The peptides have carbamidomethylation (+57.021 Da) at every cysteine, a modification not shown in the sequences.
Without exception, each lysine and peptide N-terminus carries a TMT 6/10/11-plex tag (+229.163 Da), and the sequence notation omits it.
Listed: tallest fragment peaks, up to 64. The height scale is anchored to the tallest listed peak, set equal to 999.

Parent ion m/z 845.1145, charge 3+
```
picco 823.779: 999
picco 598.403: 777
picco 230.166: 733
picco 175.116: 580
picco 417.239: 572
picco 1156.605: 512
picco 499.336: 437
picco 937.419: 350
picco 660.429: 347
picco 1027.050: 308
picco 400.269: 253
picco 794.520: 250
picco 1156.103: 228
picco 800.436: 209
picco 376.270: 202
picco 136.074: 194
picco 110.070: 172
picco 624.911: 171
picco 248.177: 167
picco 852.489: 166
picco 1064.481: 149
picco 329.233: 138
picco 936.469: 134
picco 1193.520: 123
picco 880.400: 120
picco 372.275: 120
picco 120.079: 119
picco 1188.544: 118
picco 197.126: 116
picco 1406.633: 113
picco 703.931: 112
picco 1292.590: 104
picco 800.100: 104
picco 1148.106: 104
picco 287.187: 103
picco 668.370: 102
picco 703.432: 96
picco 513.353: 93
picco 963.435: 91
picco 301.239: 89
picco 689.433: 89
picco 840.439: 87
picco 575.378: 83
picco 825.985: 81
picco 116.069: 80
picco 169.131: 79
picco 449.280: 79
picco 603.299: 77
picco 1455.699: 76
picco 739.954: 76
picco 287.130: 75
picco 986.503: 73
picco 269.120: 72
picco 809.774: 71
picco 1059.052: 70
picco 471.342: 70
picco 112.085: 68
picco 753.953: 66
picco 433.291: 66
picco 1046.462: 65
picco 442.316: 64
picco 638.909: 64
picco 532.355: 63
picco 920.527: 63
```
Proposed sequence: GLVVPVIRNVETM[Oxidation]NYADIER, firm, 99%
PTMs: oxidation on M13
Formula: C108[13C]4H186N29[15N]O34S
Calculated monoisotopic mass: 2532.3573 Da
Share of listed intensity explained: 56%
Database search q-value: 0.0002
Protein: Dihydrolipoyllysine-residue succinyltransferase component of 2-oxoglutarate dehydrogenase complex, mitochondrial (Dlst, Q9D2G2)
Location: 327-346
Species: Mus musculus
Observed mass: 2532.322 Da
Matched peaks:
  112.085 immonium R-NH3
  136.074 immonium Y
  175.116 y1
  230.166 tag ion
  287.130 y2-NH3
  287.187 b1
  372.275 a2
  400.269 b2
  417.239 y3
  471.342 a3
  499.336 b3
  532.355 b8 2+
  598.403 b4
  603.299 y5
  638.909 b10 2+
  703.432 b11 2+
  703.931 b11 2+ isotope
  753.953 b12 2+
  794.520 b6
  823.779 precursor-CH4SO 3+
  880.400 y7
  963.435 y8-CH4SO
  1059.052 b17 2+
  1064.481 y9-CH4SO
  1193.520 y10-CH4SO
  1292.590 y11-CH4SO
  1406.633 y12-CH4SO

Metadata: Species of origin: Mus musculus. Recorded for this sample: run type: fraction series; material: striatum; mixed conditions: vehicle + L-dopa and sitagliptin + L-dopa; fraction: fraction 07. Enzyme: trypsin. The spectra come from Orbitrap Exploris 240, and fragmentation was by HCD.